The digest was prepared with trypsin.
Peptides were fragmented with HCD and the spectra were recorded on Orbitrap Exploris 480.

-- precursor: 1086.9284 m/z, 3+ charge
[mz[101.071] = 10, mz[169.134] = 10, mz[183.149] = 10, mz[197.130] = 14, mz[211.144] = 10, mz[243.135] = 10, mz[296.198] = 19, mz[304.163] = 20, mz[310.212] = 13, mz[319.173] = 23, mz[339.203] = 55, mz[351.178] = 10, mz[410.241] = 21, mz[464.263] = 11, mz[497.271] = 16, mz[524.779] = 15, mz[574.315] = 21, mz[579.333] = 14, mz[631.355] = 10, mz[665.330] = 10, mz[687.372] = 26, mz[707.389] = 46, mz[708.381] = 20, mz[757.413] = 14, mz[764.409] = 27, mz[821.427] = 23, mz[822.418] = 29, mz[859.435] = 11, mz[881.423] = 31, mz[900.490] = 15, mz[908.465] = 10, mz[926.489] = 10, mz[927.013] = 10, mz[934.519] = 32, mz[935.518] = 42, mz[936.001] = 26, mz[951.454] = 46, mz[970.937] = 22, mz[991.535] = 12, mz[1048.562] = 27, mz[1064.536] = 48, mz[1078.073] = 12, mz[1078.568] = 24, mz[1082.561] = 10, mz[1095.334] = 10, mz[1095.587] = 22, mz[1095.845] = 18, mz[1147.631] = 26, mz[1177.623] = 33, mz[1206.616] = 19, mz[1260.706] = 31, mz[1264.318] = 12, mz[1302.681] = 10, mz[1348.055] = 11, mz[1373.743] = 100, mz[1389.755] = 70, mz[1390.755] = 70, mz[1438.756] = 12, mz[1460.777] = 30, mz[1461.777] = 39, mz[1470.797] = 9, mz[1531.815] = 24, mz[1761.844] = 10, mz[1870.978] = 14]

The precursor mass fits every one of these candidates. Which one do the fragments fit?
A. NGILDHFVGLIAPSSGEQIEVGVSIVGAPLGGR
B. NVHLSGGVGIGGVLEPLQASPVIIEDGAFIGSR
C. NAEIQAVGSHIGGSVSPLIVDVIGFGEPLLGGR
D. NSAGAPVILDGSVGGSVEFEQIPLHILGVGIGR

NVHLSGGVGIGGVLEPLQASPVIIEDGAFIGSR, choice B. Series b and y, matched ions: 1 for A, 26 for B, 1 for C and 1 for D.

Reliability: 99%
Annotation: imm. Q = 101.071, int(PV-CO) = 169.134, int(PL-CO) = 183.149, int(PV) = 197.130, int(PL) = 211.144, int(LE) = 243.135, int(PVI) = 310.212, y3 = 319.173, int(PLQ) = 339.203, b3 = 351.178, int(PLQA) = 410.241, b4 = 464.263, int(PLQAS) = 497.271, b12++ = 524.779, b13++ = 574.315, y5 = 579.333, b7 = 665.330, y13++ = 687.372, y7 = 707.389, y15-H2O++ = 757.413, b8 = 764.409, b9 = 821.427, y8 = 822.418, b10 = 934.519, y18++ = 935.518, y9 = 951.454, b11 = 991.535, b12 = 1048.562, y10 = 1064.536, b13 = 1147.631, y11 = 1177.623, b14 = 1260.706, y13 = 1373.743, b15 = 1389.755, b15 13C = 1390.755, y14 = 1460.777, b30-H2O++ = 1461.777, b30++ = 1470.797, y15 = 1531.815